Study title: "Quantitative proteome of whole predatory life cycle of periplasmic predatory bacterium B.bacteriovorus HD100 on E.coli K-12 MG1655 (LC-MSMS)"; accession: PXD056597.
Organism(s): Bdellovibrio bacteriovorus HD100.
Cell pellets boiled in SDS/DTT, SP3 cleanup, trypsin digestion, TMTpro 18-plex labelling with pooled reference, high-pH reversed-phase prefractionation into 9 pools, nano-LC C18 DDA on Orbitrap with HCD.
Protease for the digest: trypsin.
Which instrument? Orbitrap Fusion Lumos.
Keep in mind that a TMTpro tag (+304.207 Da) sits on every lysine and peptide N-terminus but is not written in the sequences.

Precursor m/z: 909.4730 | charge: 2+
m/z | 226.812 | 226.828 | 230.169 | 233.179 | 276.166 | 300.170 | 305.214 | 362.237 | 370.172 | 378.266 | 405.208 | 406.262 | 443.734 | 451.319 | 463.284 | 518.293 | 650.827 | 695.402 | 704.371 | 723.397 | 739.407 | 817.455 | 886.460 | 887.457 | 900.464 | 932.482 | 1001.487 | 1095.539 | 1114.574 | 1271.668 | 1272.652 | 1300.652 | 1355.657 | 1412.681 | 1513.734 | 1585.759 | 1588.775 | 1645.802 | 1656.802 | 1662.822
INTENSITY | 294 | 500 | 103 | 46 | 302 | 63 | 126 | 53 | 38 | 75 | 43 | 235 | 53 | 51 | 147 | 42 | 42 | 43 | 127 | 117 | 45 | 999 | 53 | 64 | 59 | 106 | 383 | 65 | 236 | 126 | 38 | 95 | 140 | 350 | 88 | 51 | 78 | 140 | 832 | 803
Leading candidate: TGPYYDLWLETR
ID confidence: 99%
Chemical formula: C79[13C]7H125N17[15N]2O24
Theoretical neutral mass: 1816.9320 Da
Intensity explained: 53%
Bonds covered: 9 of 11
Order taken from the database: P3-Y4, T11-R12
Peak identities: y2 = 276.166; int LW = 300.170; whole tag = 305.214; a1 = 378.266; y3 = 405.208; b1 = 406.262; b2 = 463.284; y4 = 518.293; a4 = 695.402; y5 = 704.371; b4 = 723.397; y6 = 817.455; b5 = 886.460; precursor-18^2 = 900.464; y7 = 932.482; b6 = 1001.487; y8 = 1095.539; b7 = 1114.574; a8 = 1272.652; b8 = 1300.652; y10 = 1355.657; y11 = 1412.681